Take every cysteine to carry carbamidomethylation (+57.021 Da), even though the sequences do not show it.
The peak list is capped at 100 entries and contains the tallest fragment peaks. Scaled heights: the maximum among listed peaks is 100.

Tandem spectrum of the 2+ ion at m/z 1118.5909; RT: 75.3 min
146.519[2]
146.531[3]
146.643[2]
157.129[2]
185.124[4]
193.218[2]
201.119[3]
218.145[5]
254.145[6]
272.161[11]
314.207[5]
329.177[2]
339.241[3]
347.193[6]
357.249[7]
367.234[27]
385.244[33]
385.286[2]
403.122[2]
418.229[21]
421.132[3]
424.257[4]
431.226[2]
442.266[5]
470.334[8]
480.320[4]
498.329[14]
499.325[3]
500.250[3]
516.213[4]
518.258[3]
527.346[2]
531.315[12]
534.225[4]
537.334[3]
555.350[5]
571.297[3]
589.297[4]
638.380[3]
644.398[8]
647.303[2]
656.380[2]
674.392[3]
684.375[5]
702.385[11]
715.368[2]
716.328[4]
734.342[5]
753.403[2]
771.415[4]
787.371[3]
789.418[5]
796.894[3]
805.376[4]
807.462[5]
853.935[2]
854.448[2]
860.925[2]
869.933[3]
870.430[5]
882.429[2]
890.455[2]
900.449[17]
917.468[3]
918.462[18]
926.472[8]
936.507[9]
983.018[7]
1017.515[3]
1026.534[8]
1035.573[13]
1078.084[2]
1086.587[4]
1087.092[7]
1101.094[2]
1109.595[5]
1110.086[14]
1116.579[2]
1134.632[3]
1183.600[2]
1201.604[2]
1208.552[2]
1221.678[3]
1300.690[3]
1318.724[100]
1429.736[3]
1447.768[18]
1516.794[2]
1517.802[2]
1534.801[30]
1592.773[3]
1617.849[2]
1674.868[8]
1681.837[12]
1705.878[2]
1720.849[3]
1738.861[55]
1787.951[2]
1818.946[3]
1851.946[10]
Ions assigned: 272.161 is b3, 314.207 is int(ISL), 347.193 is y3, 357.249 is a4, 367.234 is b4-H2O, 385.244 is b4, 418.229 is y4, 470.334 is a5, 480.320 is b5-H2O, 498.329 is b5, 531.315 is y5, 555.350 is b6, 644.398 is y6, 674.392 is a7, 684.375 is b7-H2O, 702.385 is b7, 771.415 is b8-H2O, 789.418 is b8, 807.462 is y7, 860.925 is y16-H2O 2+, 869.933 is y16 2+, 870.430 is y16 2+ 13C, 900.449 is b9-H2O, 917.468 is y17-H2O 2+, 918.462 is b9, 926.472 is y17 2+, 936.507 is y8, 983.018 is y18 2+, 1026.534 is y19 2+, 1035.573 is y9, 1109.595 is prec-H2O 2+, 1110.086 is prec-NH3 2+, 1134.632 is y10, 1183.600 is b12-H2O, 1201.604 is b12, 1221.678 is y11, 1300.690 is b13, 1318.724 is y12, 1429.736 is b14, 1447.768 is y13, 1516.794 is y14-H2O, 1517.802 is y14-H2O 13C, 1534.801 is y14, 1617.849 is y15-CH4SO, 1674.868 is y16-CH4SO, 1681.837 is y15, 1705.878 is b16, 1720.849 is y16-H2O, 1738.861 is y16, 1787.951 is y17-CH4SO, 1818.946 is b17, 1851.946 is y17
Likeliest peptide: AISLLGM(ox)SEPSVVEYLIAEAK
Confidence in the match: secure
Alternative assignments: none
Chemical formula: C100H166N22O33S
Precursor mass error: -1.6 ppm
Bond coverage: 17 of 20
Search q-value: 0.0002
Source protein: Pre-mRNA-splicing factor ATP-dependent RNA helicase-like protein cdc28 (cdc28, Q10752)
Location: 11-31
Measured neutral mass: 2235.167 Da

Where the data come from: The biological material was derived from Schizosaccharomyces pombe. Experimental condition: strain: h- cwf28-TAP::KanMX4; genotype: Cwf28 C-terminally TAP-tagged; material: tandem affinity purification eluate from cells; treatment: bait: Cwf28-TAP; medium: YE + 5S, 32 °C; extract: tandem affinity purification, tryptic digest. Peptides were generated by digestion with trypsin. The spectra come from LTQ Orbitrap Elite, and fragmentation was by HCD.